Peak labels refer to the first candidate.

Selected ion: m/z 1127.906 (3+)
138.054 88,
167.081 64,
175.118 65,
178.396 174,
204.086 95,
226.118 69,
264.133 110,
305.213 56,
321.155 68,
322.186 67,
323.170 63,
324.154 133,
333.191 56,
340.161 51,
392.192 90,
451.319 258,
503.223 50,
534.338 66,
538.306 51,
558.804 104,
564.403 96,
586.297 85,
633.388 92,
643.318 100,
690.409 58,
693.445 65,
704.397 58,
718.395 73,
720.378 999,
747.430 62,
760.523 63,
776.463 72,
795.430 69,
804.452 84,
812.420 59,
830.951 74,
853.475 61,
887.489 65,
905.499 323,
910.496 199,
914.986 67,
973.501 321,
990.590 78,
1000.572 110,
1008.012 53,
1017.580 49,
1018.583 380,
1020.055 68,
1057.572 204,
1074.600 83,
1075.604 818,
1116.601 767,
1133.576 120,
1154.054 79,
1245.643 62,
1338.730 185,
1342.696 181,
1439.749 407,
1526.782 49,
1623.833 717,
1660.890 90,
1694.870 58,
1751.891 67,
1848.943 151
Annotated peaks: 175.118: y1 +R | 322.186: y2 +F | 534.338: y4 +LV | 776.463: y6 +IE | 1116.601: y10 | 558.804: y10 2+ | 1245.643: y11 +E | 1342.696: y12 +P | 1439.749: y13 +P | 720.378: y13 2+ | 1526.782: y14 +S | 1623.833: y15 +P | 812.420: y15 2+ | 1694.870: y16 +A | 1751.891: y17 +G | 1848.943: y18 +P | 973.501: y19 2+ +P | 1154.054: y22 2+ +PPS(ph) | 633.388: b4 | 690.409: b5 +G | 747.430: b6 +G | 804.452: b7 +G | 905.499: b8 +T | 1018.583: b9 +L | 1075.604: b10 +G | 1008.012: y20-H3PO4 2+ | 1133.576: y23-H3PO4 2+ | 887.489: b8-H2O | 1000.572: b9-H2O | 1338.730: b13-H3PO4 | 1660.890: b17-H3PO4 | 990.590: a9 | 226.118: int(PGA) | 323.170: int(PPGA) | 324.154: int(PPE) | 305.213: cleaved tag
Putative peptide: (tmtpro)-GGTLGGGTLGPPS(ph)PPGAPSPPEPGGEIELVFR, probability 95%
Modifications: a TMTpro tag on the N-terminus and phosphorylation on S13
Explained intensity: 74%
Bonds covered: 21 of 31
Protein's organism: Homo sapiens
Precursor neutral mass: 3380.696 Da

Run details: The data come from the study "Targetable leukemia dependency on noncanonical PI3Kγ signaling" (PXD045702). organism=Homo sapiens. Experimental condition: extract: phosphopeptide enrichment (Fe-NTA). Proteins were digested with trypsin. Instrument used: Orbitrap Fusion Lumos. Fragmentation used: HCD.